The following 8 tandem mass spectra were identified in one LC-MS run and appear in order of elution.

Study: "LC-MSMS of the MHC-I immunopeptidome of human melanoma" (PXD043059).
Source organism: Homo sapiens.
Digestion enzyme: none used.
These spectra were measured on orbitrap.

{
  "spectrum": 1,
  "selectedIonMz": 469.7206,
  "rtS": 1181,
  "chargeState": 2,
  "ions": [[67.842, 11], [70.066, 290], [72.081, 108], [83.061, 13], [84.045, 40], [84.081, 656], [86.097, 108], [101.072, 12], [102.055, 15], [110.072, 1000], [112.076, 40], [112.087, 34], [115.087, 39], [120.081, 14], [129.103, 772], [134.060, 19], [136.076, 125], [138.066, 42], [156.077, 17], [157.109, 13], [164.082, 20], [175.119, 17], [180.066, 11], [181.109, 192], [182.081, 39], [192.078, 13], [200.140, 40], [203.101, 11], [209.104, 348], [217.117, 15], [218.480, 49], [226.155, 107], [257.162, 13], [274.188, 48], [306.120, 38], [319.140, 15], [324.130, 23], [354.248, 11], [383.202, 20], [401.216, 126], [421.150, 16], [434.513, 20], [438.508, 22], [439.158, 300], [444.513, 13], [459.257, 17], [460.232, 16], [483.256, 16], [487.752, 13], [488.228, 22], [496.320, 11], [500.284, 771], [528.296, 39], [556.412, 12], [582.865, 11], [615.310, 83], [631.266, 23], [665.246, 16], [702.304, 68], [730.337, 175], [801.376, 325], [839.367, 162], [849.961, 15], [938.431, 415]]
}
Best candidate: HADDPERV [0.99]
Mods: none
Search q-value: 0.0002
Precursor neutral mass: 937.427 Da
Explained peaks: 70.066 = imm(P); 72.081 = imm(V); 84.045 = imm(E-H2O); 102.055 = imm(E); 110.072 = imm(H); 112.087 = imm(R-NH3); 181.109 = a2+; 209.104 = b2+; 257.162 = y2-NH3+; 274.188 = y2+; 306.120 = b3-H2O+; 324.130 = b3+; 383.202 = int(PER); 421.150 = b4-H2O+; 439.158 = b4+; 483.256 = y4-NH3+; 500.284 = y4+; 615.310 = y5+; 730.337 = y6+; 801.376 = y7+; 938.431 = parent+

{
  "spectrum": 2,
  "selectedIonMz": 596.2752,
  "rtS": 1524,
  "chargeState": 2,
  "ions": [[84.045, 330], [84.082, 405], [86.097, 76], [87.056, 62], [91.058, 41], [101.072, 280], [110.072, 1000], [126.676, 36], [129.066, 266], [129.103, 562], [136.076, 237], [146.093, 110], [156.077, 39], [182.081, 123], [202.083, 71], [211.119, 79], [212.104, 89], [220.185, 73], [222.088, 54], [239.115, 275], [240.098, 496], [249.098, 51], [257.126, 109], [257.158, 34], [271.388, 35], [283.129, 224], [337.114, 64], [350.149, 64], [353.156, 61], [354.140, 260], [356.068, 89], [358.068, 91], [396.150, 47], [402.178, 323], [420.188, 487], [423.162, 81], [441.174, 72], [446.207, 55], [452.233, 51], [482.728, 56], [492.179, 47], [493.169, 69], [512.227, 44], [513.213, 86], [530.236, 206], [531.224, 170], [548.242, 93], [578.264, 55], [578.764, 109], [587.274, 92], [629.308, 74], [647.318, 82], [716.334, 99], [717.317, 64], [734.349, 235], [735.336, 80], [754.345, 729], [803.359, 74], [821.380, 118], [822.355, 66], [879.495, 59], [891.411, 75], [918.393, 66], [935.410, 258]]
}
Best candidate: QQNSSVQHTY [0.99]
Mods: none
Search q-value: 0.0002
Precursor neutral mass: 1190.536 Da
Explained peaks: 84.045 = imm(Q-NH3); 87.056 = imm(N); 101.072 = a1+; 110.072 = imm(H); 136.076 = imm(Y); 182.081 = y1+; 202.083 = int(NS); 239.115 = b2-H2O+; 240.098 = b2-NH3+; 257.126 = b2+; 283.129 = y2+; 353.156 = b3-H2O+; 354.140 = b3-NH3+; 402.178 = y3-H2O+; 420.188 = y3+; 441.174 = b4-NH3+; 446.207 = b8-H2O++; 530.236 = y4-H2O+; 531.224 = y4-NH3+; 548.242 = y4+; 587.274 = parent-H2O++; 629.308 = y5-H2O+; 647.318 = y5+; 716.334 = y6-H2O+; 717.317 = y6-NH3+; 734.349 = y6+; 754.345 = b7-H2O+; 821.380 = y7+; 891.411 = b8-H2O+; 918.393 = y8-NH3+

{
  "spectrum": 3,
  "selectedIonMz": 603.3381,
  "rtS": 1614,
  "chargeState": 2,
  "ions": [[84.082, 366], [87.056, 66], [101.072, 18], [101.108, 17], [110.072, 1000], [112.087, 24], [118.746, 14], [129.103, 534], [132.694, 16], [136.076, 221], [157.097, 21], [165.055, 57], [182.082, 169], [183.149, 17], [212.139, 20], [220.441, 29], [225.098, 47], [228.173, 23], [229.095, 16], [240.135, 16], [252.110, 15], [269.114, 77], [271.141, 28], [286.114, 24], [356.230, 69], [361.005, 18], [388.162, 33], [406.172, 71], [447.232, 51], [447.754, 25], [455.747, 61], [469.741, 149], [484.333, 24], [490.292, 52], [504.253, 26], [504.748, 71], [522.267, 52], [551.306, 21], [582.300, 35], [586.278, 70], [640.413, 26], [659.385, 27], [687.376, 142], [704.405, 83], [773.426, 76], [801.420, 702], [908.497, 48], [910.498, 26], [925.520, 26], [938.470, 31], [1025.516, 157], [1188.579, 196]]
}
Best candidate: KVQKGVNNGVY [0.90]
Mods: none
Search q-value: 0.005
Precursor neutral mass: 1204.662 Da
Explained peaks: 84.082 = imm(K-NH3); 87.056 = imm(N); 101.072 = imm(Q); 101.108 = a1+; 136.076 = imm(Y); 182.082 = y1+; 228.173 = b2+; 356.230 = b3+; 484.333 = b4+; 640.413 = b6+; 908.497 = b9-NH3+; 925.520 = b9+

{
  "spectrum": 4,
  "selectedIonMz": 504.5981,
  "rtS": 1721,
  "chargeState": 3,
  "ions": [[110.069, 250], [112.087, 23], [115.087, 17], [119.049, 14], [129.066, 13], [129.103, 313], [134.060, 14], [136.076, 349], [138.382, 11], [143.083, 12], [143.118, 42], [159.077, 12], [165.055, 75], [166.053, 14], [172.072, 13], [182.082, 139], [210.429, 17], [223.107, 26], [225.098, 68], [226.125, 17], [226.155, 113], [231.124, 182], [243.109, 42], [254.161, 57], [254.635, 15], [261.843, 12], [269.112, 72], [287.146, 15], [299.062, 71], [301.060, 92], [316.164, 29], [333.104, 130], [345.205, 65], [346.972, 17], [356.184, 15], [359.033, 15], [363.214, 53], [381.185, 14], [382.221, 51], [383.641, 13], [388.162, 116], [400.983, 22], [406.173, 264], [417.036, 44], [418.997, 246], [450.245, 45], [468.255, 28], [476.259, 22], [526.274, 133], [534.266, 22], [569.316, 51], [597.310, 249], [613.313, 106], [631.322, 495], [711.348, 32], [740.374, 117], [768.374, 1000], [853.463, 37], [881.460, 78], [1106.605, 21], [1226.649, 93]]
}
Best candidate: RPQSGANGLPKHSY [0.99]
Mods: none
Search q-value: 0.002
Precursor neutral mass: 1510.772 Da
Explained peaks: 110.069 = imm(H); 112.087 = imm(R-NH3); 129.066 = int(GA); 136.076 = imm(Y); 172.072 = int(NG); 182.082 = y1+; 225.098 = int(HS); 226.125 = b4-H2O++; 226.155 = int(PK); 243.109 = int(GAN); 254.161 = b2+; 254.635 = b5-H2O++; 269.112 = y2+; 316.164 = y5++; 356.184 = b7++; 363.214 = int(PKH); 382.221 = b3+; 388.162 = y3-H2O+; 406.173 = y3+; 450.245 = int(PKHS); 526.274 = b5+; 534.266 = y4+; 569.316 = a6+; 597.310 = b6+; 613.313 = y5-H2O+; 631.322 = y5+; 711.348 = b7+; 768.374 = b8+; 853.463 = a9+; 881.460 = b9+; 1106.605 = b11+; 1226.649 = b12-NH3+

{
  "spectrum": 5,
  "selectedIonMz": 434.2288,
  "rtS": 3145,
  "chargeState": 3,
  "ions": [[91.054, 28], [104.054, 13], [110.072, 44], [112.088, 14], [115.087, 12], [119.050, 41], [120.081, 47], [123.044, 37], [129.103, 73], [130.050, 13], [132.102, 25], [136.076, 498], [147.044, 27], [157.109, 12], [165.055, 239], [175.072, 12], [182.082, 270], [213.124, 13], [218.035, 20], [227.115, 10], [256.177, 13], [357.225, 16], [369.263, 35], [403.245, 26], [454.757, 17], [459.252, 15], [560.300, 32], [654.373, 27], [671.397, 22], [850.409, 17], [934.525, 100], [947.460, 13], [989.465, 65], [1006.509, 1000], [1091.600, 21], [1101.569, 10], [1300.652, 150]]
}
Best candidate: RSLASRYGDLY [0.90]
Mods: none
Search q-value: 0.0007
Precursor neutral mass: 1299.665 Da
Explained peaks: 112.088 = imm(R-NH3); 136.076 = imm(Y); 182.082 = y1+; 227.115 = b2-NH3+; 357.225 = b3+; 560.300 = b10++; 654.373 = b6-NH3+; 671.397 = b6+; 1006.509 = b9+

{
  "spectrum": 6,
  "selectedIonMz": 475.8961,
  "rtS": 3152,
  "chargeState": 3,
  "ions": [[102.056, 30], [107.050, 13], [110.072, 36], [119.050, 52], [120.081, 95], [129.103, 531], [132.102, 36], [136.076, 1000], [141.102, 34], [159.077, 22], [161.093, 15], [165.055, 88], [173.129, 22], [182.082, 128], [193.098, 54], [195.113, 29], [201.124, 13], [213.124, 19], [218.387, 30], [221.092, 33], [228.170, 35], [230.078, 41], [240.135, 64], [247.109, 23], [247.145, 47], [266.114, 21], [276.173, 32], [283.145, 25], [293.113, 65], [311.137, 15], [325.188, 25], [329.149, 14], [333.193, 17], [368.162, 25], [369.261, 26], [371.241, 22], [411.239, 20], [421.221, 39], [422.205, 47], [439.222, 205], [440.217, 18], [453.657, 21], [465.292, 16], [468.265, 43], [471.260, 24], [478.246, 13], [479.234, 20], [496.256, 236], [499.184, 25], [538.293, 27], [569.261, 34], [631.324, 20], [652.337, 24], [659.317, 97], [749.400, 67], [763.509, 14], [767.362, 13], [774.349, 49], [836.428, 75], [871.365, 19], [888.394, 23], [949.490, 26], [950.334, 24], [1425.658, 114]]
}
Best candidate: KFYGYDNVKEY [0.99]
Mods: none
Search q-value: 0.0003
Precursor neutral mass: 1424.666 Da
Explained peaks: 102.056 = imm(E); 120.081 = imm(F); 136.076 = imm(Y); 182.082 = y1+; 193.098 = int(YG-CO); 221.092 = int(YG); 228.170 = int(VK); 230.078 = int(DN); 276.173 = b2+; 293.113 = y2-H2O+; 329.149 = int(DNV); 368.162 = int(FYG); 411.239 = a3+; 421.221 = b3-H2O+; 422.205 = b3-NH3+; 439.222 = y3+; 468.265 = a4+; 471.260 = int(NVKE); 478.246 = b4-H2O+; 479.234 = b4-NH3+; 496.256 = b4+; 499.184 = int(YGYD); 538.293 = y4+; 631.324 = a5+; 652.337 = y5+; 659.317 = b5+; 767.362 = y6+; 774.349 = b6+; 871.365 = b7-NH3+; 888.394 = b7+

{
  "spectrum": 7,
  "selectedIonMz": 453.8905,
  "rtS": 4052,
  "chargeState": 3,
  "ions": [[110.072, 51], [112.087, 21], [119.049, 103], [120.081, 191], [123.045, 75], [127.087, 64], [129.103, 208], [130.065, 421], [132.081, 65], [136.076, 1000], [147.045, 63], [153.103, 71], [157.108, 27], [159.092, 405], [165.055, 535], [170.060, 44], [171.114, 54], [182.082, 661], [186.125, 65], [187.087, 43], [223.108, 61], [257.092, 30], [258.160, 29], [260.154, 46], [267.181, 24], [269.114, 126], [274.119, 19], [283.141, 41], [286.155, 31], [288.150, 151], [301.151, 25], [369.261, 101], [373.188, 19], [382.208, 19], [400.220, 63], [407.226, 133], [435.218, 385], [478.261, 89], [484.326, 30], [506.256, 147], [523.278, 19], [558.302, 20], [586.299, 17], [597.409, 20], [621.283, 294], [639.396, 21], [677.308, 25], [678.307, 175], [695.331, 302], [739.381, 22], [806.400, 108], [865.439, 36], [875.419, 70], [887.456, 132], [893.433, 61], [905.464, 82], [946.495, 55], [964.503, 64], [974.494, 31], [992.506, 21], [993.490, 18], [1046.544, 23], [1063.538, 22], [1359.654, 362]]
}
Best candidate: RMFADGKVWSY [0.99]
Mods: none
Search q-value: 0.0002
Precursor neutral mass: 1358.650 Da
Explained peaks: 112.087 = imm(R-NH3); 120.081 = imm(F); 136.076 = imm(Y); 159.092 = imm(W); 182.082 = y1+; 186.125 = int(GK); 258.160 = int(VW-CO); 260.154 = a2+; 269.114 = y2+; 274.119 = int(WS); 286.155 = int(VW); 288.150 = b2+; 301.151 = int(DGK); 373.188 = int(VWS); 400.220 = int(DGKV); 407.226 = a3+; 435.218 = b3+; 478.261 = a4+; 506.256 = b4+; 621.283 = b5+; 678.307 = b6+; 739.381 = y6+; 806.400 = b7+; 887.456 = b8-H2O+; 905.464 = b8+; 1359.654 = parent+

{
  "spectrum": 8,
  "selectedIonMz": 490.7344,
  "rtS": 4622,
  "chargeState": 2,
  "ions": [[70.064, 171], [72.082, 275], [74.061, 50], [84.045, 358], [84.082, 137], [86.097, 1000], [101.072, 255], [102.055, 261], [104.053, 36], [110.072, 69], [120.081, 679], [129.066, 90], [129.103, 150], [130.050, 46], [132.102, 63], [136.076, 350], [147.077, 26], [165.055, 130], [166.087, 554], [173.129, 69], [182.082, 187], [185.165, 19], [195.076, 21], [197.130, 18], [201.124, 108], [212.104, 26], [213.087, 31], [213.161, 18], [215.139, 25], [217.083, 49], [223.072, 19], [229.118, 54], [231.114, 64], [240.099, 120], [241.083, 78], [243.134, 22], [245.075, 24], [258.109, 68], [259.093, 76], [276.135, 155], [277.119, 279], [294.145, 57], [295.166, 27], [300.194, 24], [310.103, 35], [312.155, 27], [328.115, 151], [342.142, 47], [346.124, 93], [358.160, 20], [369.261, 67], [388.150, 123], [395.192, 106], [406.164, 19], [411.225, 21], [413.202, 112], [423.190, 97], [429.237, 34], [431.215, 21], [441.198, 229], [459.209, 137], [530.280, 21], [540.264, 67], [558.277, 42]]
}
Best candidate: EESLVEQF [0.99]
Mods: none
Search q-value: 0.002
Precursor neutral mass: 979.454 Da
Explained peaks: 72.082 = imm(V); 84.045 = imm(E-H2O); 86.097 = imm(L/I); 101.072 = imm(Q); 102.055 = a1+; 120.081 = imm(F); 166.087 = y1+; 173.129 = int(SL-CO); 185.165 = int(LV-CO); 201.124 = int(SL); 213.161 = int(LV); 217.083 = int(ES); 229.118 = int(VE); 240.099 = int(EQ-H2O); 241.083 = b2-H2O+; 258.109 = int(EQ); 259.093 = b2+; 276.135 = y2-H2O+; 277.119 = y2-NH3+; 294.145 = y2+; 300.194 = int(SLV); 328.115 = b3-H2O+; 346.124 = b3+; 406.164 = y3-NH3+; 423.190 = y3+; 429.237 = int(ESLV); 431.215 = a4+; 441.198 = b4-H2O+; 459.209 = b4+; 530.280 = a5+; 540.264 = b5-H2O+; 558.277 = b5+